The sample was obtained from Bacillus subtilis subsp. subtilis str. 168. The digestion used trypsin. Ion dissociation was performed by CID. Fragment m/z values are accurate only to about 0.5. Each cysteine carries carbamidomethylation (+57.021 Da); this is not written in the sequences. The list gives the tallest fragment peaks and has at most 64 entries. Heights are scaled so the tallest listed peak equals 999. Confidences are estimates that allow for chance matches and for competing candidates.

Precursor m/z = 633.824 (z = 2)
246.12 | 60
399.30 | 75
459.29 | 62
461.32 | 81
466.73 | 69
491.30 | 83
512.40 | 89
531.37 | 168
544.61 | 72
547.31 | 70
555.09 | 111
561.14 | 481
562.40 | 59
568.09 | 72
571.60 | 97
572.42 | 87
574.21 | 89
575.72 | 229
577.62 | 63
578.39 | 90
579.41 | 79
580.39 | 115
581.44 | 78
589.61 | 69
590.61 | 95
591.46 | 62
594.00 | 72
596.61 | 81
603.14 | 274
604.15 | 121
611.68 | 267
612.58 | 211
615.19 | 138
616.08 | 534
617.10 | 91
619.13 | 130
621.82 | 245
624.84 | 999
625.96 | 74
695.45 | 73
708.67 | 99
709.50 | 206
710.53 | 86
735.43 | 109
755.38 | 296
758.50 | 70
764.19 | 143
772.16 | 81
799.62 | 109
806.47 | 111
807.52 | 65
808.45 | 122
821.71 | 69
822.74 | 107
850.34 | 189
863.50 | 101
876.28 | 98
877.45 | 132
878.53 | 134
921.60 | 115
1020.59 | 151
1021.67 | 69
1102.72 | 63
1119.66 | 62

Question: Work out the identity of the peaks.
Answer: {"y2": 246.12, "y5": 491.30, "y8": 806.47, "y9": 877.45, "b4": 461.32, "b5": 562.40, "b8": 863.50, "b7-H2O": 758.50, "prec-H2O^2": 624.84, "y8+i": 807.52}

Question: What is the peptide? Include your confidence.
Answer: [Carbamyl]-NTMATTLSGTVK, fairly high, 85%

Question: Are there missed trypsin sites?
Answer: No missed cleavages.

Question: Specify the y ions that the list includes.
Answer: y2, y5, y8 and y9.

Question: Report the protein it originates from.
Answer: Oligopeptidase PepF (pepF, O31605), residues 296 to 307.